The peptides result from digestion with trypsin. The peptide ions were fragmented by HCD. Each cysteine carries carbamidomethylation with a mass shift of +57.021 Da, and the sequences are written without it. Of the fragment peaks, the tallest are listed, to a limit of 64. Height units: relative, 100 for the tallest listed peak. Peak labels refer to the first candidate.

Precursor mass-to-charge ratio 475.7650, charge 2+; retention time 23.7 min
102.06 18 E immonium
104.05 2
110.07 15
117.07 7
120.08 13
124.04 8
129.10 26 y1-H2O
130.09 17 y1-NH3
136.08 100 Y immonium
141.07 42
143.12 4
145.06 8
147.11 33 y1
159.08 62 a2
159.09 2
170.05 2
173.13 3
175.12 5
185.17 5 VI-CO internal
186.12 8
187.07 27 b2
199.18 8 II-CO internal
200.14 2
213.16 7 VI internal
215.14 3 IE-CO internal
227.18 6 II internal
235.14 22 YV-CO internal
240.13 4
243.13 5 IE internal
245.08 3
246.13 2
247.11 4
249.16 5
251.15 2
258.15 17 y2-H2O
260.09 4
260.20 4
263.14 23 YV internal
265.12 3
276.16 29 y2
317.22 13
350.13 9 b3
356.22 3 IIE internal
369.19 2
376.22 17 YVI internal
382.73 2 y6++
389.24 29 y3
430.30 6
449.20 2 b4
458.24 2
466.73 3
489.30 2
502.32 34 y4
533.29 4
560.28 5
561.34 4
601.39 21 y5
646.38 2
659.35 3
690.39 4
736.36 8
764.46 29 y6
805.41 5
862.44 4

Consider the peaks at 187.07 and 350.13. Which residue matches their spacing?
For a gap of 163.06, the match is tyrosine (Y), with residue mass 163.06.

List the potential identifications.
GEYVIIEK
How sure: confident, 99%
Probable co-eluting peptide: SGDEMIGLK, 2+, precursor 475.24. Ions: b2 145.06, b3 260.09, y2 260.20, y3 317.22, y4 430.30, y5 561.34, y6 690.39, y7 805.41, y8 862.44